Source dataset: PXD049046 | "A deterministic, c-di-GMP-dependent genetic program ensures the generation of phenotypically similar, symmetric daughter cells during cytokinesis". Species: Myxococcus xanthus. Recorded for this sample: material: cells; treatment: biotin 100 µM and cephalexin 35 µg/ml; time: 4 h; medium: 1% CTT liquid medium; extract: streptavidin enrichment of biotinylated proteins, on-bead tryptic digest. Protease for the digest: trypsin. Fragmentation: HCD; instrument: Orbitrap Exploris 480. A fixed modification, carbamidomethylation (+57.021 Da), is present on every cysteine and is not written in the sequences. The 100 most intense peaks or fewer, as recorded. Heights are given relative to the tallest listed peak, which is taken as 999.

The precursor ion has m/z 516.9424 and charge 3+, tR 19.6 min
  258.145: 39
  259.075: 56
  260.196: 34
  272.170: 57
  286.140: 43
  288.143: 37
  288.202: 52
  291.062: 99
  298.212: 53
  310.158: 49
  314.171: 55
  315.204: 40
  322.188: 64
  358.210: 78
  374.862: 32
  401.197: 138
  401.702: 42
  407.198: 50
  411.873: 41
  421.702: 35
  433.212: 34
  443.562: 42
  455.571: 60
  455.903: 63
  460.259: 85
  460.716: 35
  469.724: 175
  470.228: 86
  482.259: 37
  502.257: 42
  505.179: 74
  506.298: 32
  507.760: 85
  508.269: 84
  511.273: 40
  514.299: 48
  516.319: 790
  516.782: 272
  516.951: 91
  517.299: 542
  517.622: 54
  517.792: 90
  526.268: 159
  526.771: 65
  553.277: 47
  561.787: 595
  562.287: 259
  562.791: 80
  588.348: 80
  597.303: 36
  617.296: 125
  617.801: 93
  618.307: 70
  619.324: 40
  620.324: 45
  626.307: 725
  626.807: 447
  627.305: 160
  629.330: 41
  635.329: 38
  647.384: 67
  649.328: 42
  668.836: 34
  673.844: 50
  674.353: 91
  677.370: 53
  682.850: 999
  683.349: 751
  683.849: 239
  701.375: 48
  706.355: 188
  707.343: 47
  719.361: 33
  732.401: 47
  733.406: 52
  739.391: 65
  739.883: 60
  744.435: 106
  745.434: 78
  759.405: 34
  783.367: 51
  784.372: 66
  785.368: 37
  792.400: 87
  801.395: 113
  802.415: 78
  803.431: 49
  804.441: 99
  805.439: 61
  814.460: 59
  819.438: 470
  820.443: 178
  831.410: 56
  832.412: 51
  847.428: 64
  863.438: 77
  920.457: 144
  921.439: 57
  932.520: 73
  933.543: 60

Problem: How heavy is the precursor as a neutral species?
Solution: 1547.805 Da [(m/z − 1.00728) × 3].

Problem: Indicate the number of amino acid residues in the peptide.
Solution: Number of residues: 13.

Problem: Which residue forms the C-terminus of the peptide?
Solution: R (arginine).

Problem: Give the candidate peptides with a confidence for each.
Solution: ALLEAIHPEDRER
Certainty: 99%

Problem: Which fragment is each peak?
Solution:
460.259	y3
401.197	y6^2
469.724	y7^2
526.268	y8^2
561.787	y9^2
626.307	y10^2
682.850	y11^2
455.571	y11^3
739.391	y12^2
298.212	b3
783.367	y6-18
460.716	y7-18^2
553.277	y9-17^2
617.296	y10-18^2
673.844	y11-18^2
314.171	internal-LEA
322.188	internal-AIH
401.702	y6^2 M+1
455.903	y11^3 M+1
470.228	y7^2 M+1
526.771	y8^2 M+1
562.287	y9^2 M+1
562.791	y9^2 M+2
617.801	y10-18^2 M+1
618.307	y10-18^2 M+2
626.807	y10^2 M+1
627.305	y10^2 M+2
683.349	y11^2 M+1
683.849	y11^2 M+2
Probably co-isolated: TIIGFGSPNK (2+, m/z 517.29): y3 358.210, y6 649.328, y7 706.355, y8 819.438, y9 932.520